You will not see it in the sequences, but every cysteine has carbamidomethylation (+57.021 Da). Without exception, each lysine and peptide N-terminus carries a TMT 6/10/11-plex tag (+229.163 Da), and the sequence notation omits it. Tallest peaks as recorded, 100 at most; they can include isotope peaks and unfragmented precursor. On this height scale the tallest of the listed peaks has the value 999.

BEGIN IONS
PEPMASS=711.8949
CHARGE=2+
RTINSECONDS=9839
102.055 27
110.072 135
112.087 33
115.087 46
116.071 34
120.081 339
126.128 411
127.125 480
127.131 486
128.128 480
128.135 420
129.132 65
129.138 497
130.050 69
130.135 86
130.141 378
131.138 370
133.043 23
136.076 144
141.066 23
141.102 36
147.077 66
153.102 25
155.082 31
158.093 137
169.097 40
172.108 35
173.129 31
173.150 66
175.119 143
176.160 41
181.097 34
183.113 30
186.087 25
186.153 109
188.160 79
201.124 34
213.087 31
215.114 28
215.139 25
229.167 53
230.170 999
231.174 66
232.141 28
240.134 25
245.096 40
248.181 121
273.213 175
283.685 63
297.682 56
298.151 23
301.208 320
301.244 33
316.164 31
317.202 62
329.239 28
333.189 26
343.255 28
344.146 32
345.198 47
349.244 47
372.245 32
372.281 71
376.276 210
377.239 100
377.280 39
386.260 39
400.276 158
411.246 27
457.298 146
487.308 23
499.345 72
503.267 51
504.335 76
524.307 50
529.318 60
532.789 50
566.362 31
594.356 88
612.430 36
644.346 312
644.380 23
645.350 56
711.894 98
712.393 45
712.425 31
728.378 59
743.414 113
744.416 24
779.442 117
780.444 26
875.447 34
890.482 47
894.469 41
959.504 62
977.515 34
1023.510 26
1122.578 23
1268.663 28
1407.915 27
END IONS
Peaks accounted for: 102.055 (Imm-E) | 112.087 (Imm-R-NH3) | 120.081 (Imm-F) | 126.128 (tag reporter) | 127.125 (tag reporter) | 127.131 (tag reporter) | 128.128 (tag reporter) | 128.135 (tag reporter) | 129.132 (tag reporter) | 129.138 (tag reporter) | 130.135 (tag reporter) | 130.141 (tag reporter) | 131.138 (tag reporter) | 158.093 (y1-NH3) | 175.119 (y1) | 215.114 (y2-NH3) | 230.170 (intact tag) | 231.174 (intact tag 13C) | 232.141 (y2) | 273.213 (a1) | 301.208 (b1) | 316.164 (y3-NH3) | 333.189 (y3) | 344.146 (internal-VED) | 372.281 (a2) | 400.276 (b2) | 529.318 (b3) | 644.346 (b4) | 645.350 (b4 13C) | 711.894 (prec++) | 712.393 (prec++ 13C) | 743.414 (b5) | 744.416 (b5 13C) | 779.442 (y7) | 780.444 (y7 13C) | 890.482 (b6) | 894.469 (y8) | 959.504 (b7-H2O) | 977.515 (b7) | 1023.510 (y9) | 1122.578 (y10)
Rank 1: AVEDVFSITGR, very high
Mods: only the fixed ones | Molecular formula: C60[13C]4H104N15[15N]O20 | Intensity explained: 70% | Bond coverage: 10 of 10 | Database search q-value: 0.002 | Source protein: Elongation factor Tu, chloroplastic (tufA, Q4G342) | Protein positions: 222-232 | Protein's organism: Emiliania huxleyi | Neutral mass: 1421.775 Da | Stretches of unproven order: none

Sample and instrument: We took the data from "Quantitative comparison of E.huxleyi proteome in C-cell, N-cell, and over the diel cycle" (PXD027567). This sample is of Emiliania huxleyi origin. Digestion protease: trypsin. Spectra were recorded on Q Exactive HF using HCD fragmentation.